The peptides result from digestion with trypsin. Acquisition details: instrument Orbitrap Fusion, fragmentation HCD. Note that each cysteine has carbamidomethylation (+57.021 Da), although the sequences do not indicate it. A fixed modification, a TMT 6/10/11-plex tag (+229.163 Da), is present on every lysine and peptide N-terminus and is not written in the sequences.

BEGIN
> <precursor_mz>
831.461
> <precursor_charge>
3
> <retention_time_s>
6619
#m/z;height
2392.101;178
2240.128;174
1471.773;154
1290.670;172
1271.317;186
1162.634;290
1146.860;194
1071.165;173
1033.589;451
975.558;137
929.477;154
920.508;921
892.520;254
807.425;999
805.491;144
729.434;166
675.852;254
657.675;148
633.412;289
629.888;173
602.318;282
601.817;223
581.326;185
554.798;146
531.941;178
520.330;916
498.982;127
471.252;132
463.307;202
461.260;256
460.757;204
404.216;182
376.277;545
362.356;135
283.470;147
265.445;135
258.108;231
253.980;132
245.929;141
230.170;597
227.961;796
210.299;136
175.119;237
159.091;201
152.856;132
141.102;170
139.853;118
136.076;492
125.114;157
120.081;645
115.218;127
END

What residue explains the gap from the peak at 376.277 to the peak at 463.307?
A difference of 87.030 is observed; it matches serine (S), residue mass 87.032.

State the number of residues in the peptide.
Number of residues: 18.

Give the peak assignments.
376.277 y1 +K; 463.307 y2 +S; 520.330 y3 +G; 633.412 y4 +I; 805.491 y6 +TA; 892.520 y7 +S; 581.326 b3 +FFG; 807.425 b5 +PE; 920.508 b6 +L; 1033.589 b7 +I; 1162.634 b8 +E; 1290.670 b9 +Q; 258.108 internal EQ; 120.081 immonium F; 136.076 immonium Y; 230.170 tag ion

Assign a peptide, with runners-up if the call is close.
FFGPELIEQFYSTAIGSK (confidence 90%)

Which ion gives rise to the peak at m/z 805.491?
The ion y6 accounts for m/z 805.491: the last 6 residues (TAIGSK), charge 1+.

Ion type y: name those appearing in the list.
y1, y2, y3, y4, y6 and y7.